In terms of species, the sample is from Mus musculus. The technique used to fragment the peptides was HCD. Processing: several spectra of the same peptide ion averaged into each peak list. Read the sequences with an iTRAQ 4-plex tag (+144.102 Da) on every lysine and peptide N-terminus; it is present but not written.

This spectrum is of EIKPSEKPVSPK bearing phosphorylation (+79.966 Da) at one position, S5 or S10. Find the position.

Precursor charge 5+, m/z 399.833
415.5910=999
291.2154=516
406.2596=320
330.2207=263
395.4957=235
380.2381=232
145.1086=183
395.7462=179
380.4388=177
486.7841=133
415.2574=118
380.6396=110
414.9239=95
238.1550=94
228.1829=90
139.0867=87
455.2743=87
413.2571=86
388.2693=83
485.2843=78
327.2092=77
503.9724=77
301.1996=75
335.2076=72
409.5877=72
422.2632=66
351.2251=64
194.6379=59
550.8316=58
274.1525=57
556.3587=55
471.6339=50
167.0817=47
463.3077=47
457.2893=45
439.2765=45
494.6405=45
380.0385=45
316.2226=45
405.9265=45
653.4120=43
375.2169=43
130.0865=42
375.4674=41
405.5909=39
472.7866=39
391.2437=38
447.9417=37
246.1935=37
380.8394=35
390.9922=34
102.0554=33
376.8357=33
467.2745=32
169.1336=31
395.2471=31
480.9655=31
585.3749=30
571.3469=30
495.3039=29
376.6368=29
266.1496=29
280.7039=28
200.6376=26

It sits on S10: EIKPSEKPVS(ph)PK. ion(s): b7(3+) at 415.5910, b5(2+) at 422.2632 and b6(2+) at 486.7841 | fits: S10 | does not fit: S5.

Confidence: firm
Identified fragments: 291.22 y1; 388.27 y2; 194.64 y2(2+); 274.15 b1; 330.22 b3(2+); 422.26 b5(2+); 486.78 b6(2+); 415.59 b7(3+); 447.94 b8(3+); 480.97 b9(3+); 457.29 y3-H3PO4; 556.36 y4-H3PO4; 653.41 y5-H3PO4; 327.21 y5-H3PO4(2+); 463.31 y6-H3PO4(2+); 571.35 y8-H3PO4(2+); 413.26 b5-H2O(2+); 380.24 prec-H3PO4(5+); 102.06 E immonium; 145.11 intact tag; 380.44 prec-H3PO4(5+) M+1; 380.64 prec-H3PO4(5+) M+2; 380.84 prec-H3PO4(5+) M+3